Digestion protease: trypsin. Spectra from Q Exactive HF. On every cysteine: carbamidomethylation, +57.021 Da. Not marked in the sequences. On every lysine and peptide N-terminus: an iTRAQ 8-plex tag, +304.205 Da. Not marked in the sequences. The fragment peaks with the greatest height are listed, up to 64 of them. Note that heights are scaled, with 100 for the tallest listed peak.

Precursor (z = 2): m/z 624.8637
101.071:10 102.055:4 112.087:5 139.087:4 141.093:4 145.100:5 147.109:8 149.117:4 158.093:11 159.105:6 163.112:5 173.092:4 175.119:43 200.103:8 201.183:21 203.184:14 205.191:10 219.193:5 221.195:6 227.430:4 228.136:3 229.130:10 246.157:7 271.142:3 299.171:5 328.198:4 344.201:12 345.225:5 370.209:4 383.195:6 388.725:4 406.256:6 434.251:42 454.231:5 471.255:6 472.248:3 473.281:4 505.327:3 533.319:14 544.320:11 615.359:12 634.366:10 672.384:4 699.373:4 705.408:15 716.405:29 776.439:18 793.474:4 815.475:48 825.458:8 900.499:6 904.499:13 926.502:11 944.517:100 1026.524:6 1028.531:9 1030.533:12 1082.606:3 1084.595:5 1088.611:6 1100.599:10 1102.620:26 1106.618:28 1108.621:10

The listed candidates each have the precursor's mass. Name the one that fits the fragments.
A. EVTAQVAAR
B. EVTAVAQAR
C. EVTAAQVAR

EVTAAQVAR, option C. Matched b and y ion counts: 10 for A, 10 for B and 14 for C.

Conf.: almost certain, 99%
Annotation:
175.119,y1
246.157,y2
345.225,y3
473.281,y4
544.320,y5
615.359,y6
716.405,y7
815.475,y8
434.251,b1
533.319,b2
634.366,b3
705.408,b4
776.439,b5
904.499,b6
158.093,y1-NH3
229.130,y2-NH3
328.198,y3-NH3
699.373,y7-NH3
406.256,a1
505.327,a2
173.092,internal TA
200.103,internal AQ
228.136,internal QV
271.142,internal AAQ
299.171,internal AQV
370.209,internal AAQV
101.071,imm Q
102.055,imm E
112.087,imm R-NH3